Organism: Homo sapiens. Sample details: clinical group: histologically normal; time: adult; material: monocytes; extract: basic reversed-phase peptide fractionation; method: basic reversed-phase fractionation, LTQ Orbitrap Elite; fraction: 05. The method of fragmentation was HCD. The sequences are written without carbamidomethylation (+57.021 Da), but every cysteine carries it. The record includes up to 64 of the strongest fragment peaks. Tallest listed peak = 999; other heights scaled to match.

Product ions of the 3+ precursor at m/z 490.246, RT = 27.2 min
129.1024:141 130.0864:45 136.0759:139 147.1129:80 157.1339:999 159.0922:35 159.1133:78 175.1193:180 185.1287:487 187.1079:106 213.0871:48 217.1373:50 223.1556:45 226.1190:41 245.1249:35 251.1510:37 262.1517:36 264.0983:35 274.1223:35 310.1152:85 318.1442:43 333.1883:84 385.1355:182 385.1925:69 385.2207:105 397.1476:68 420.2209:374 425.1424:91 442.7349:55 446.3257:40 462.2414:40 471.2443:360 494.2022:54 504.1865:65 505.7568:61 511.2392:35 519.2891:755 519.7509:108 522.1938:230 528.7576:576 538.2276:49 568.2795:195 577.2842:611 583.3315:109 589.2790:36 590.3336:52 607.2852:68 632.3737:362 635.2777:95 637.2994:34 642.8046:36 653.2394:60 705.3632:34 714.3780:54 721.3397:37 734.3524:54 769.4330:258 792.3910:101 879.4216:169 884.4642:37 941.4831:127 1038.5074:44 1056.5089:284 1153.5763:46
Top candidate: AIMPN(+0.98)GDHIVSASR
Probability correct: 99%
Lower-ranked matches: none
PTMs: deamidation on N5; Molecular formula: C61H101N19O21S; From protein: Platelet-activating factor acetylhydrolase IB subunit beta (PAFAH1B1, P43034); Species: Homo sapiens; Observed mass: 1467.716 Da; Residues the ladder does not order: A1-I2
Annotated peaks: 157.13: a2 | 159.11: VS-CO internal | 175.12: y1 | 185.13: b2 | 187.11: VS internal | 213.09: PN(+0.98) internal | 223.16: HI-CO internal | 245.12: y2-NH3 | 251.15: HI internal | 262.15: y2 | 310.12: GDH internal | 333.19: y3 | 385.14: PN(+0.98)GD internal | 385.19: y11+++ | 385.22: y7++ | 420.22: y4 | 425.14: N(+0.98)GDH internal | 442.73: y8++ | 462.24: y9-H2O++ | 471.24: y9++ | 519.29: y5 | 519.75: y10-H2O++ | 522.19: PN(+0.98)GDH internal | 528.76: y10++ | 568.28: y11-H2O++ | 577.28: y11++ | 632.37: y6 | 635.28: PN(+0.98)GDHI internal | 642.80: y12++ | 769.43: y7 | 884.46: y8 | 941.48: y9 | 1038.51: y10-H2O | 1056.51: y10